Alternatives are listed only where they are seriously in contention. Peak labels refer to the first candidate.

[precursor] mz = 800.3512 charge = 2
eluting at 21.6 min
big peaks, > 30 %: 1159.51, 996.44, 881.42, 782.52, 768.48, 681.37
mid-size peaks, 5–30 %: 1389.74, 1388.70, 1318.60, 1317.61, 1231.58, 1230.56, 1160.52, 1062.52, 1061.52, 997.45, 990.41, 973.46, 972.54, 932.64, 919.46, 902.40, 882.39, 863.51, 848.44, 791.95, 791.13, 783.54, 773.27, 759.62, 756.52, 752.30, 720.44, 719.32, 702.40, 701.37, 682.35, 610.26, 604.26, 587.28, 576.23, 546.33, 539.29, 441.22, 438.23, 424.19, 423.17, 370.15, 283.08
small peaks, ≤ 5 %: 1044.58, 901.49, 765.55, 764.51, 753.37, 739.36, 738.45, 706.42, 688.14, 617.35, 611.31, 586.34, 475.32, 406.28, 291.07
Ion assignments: 1159.51 (y11); 996.44 (y10); 881.42 (y9); 681.37 (y7); 752.30 (y8); 719.32 (b7); 610.26 (y6); 1317.61 (y13); 1388.70 (y14); 791.13 (p-H2O²⁺); 1160.52 (y11 iso1); 1230.56 (y12); 539.29 (y5); 997.45 (y10 iso1); 1318.60 (y13 iso1); 604.26 (b6); 882.39 (y9 iso1); 1231.58 (y12 iso1); 990.41 (b10); 919.46 (b9); 283.08 (b3); 441.22 (b5); 1389.74 (y14 iso1); 720.44 (b7 iso1); 423.17 (b5-H2O); 1061.52 (b11); 438.23 (y4); 848.44 (b8); 902.40 (b9-NH3); 682.35 (y7 iso1); 701.37 (b7-H2O); 973.46 (b10-NH3); 370.15 (b4); 1062.52 (b11 iso1); 863.51 (y9-H2O); 972.54 (b10-H2O); 576.23 (a6); 587.28 (b6-NH3); 1044.58 (b11-NH3); 753.37 (y8 iso1); 586.34 (b6-H2O); 291.07 (y3); 901.49 (b9-H2O); 611.31 (y6 iso1)
Proposed peptide: PNASAYDEAAATM[+15.9949]SGK [99%]
Theoretical neutral mass: 1598.6883 Da
Mass error: -0.3 ppm
Share of listed intensity explained: 71%
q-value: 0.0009
Protein's organism: Mycobacterium tuberculosis
Termini: one end was not made by the enzyme
Order taken from the database: P1-N2, S14-K16

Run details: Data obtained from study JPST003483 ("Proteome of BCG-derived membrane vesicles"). The sample comes from Mycobacterium tuberculosis variant bovis BCG. Sample details: strain: BCG; material: membrane vesicles; extract: SDS-PAGE in-gel tryptic digest. Digested with trypsin. Mass spectrometer used: LTQ Orbitrap Velos Pro. Low-resolution MS/MS; allow 0.5 m/z on fragment masses.